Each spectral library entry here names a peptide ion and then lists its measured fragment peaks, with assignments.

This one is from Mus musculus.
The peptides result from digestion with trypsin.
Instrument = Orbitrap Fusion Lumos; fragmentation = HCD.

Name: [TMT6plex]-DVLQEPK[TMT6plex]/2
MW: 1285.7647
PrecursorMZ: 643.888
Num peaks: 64
173.150 2
188.160 3
230.170 54 cleaved tag
248.181 4
273.212 9
301.207 6
315.259 5
316.197 2
317.203 3 a1
318.212 3
319.209 2
343.254 6
344.249 3
345.197 47 b1
372.244 19
376.275 19 y1
414.291 4
416.270 18 a2
433.297 6
443.318 5
444.265 34 b2
471.312 12
473.328 100 y2
529.354 6 a3
542.349 5
546.381 5
557.349 32 b3
574.376 5
584.360 11 y3-H2O
602.370 13 y3
603.403 6
613.387 2
634.884 5 parent-H2O++
635.376 4 parent-NH3++
657.412 11 a4
674.439 3
683.392 3
684.392 3
685.408 41 b4
712.420 4 y4-H2O
713.403 8 y4-NH3
720.330 2
730.429 14 y4
741.444 3
745.476 5
786.455 15 a5
798.466 3
814.450 54 b5
815.486 10
816.485 19
843.513 17 y5
873.534 2
915.552 2
929.510 3
942.581 12 y6
944.572 7
986.588 2
1057.605 8
1111.625 3
1112.612 3
1114.627 2
1128.644 7
1129.641 29
1131.650 17
Est. probability: 0.99

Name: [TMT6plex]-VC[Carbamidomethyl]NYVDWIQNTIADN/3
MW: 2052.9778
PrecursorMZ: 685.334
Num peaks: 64
133.061 20 y1
136.076 19 Y immonium
159.092 43 W immonium
185.056 4
187.071 6 int AD
187.144 5
198.087 7 int NT-H2O
213.050 7
216.098 7 int NT
226.082 6
230.077 7 y2-H2O
230.170 13 cleaved tag
231.061 17 y2-NH3
242.150 7 int IQ
243.109 9 int QN
248.088 16 y2
272.176 3
274.119 8 int DW-CO
284.103 4
301.114 4 y3-H2O
301.243 9 a1
302.113 13 int DW
308.135 6
309.119 9
311.171 5
319.125 4 y3
326.146 16 int QNT-H2O
327.130 8
329.238 20 b1
344.156 6 int QNT
346.265 3
369.694 3
394.208 6
395.191 4
408.245 4
410.715 4
415.198 4 int DWI
430.286 4
439.230 4
489.269 22 b2
512.303 3
543.371 4
575.317 13 a3
603.312 63 b3
612.391 3
630.400 4
727.446 18
738.380 27 a4
744.445 17
766.375 46 b4
815.483 22
837.448 5 a5
840.529 9
865.444 16 b5
908.487 3
963.445 4 b6-NH3
980.470 100 b6
1037.493 4
1127.677 6
1138.555 8 a7
1166.550 17 b7
1167.552 20 b7 isotope
1279.634 6 b8
1280.637 7 b8 isotope
Est. probability: 0.99